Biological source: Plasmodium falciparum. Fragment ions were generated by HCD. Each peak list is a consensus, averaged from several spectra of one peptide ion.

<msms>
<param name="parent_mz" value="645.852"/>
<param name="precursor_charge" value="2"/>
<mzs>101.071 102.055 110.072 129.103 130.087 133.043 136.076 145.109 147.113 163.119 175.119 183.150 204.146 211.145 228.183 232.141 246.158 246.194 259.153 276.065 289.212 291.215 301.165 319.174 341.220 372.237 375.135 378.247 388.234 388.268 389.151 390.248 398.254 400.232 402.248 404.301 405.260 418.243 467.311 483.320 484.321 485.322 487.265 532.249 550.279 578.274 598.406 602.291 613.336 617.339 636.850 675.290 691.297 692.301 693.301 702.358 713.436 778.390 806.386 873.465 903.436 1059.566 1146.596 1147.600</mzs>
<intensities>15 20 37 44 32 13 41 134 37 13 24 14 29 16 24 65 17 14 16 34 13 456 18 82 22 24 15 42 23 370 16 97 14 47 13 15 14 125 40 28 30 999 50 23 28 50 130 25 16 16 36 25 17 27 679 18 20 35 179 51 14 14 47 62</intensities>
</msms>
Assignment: [iTRAQ4plex]-SSVC[Carbamidomethyl]DIPPK[iTRAQ4plex]
Estimated confidence: 0.99
Competing matches: none close
Formula: C50[13C]6H95N13[15N]2O17S
Calculated mass: 1289.6893 Da
Explained intensity: 81%
From protein: Tubulin beta chain (PF10_0084, Q7KQL5)
Protein positions: 351-359
Species: Plasmodium falciparum
Peak identities: 485.322: y3; 693.301: b5; 291.215: y1; 388.268: y2; 806.386: b6; 145.109: cleaved tag; 598.406: y4; 418.243: b3; 390.248: a3; 319.174: b2; 232.141: b1; 873.465: y6; 578.274: b4; 400.232: b3-H2O; 467.311: y3-H2O; 636.850: p-H2O^2; 778.390: a6; 276.065: int C[Carbamidomethyl]D; 204.146: a1; 550.279: a4; 675.290: b5-H2O; 713.436: y5; 301.165: b2-H2O; 211.145: int IP; 389.151: int C[Carbamidomethyl]DI; 375.135: int VC[Carbamidomethyl]D; 1059.566: y8; 903.436: b7; 183.150: int IP-CO; 133.043: C(cam) immonium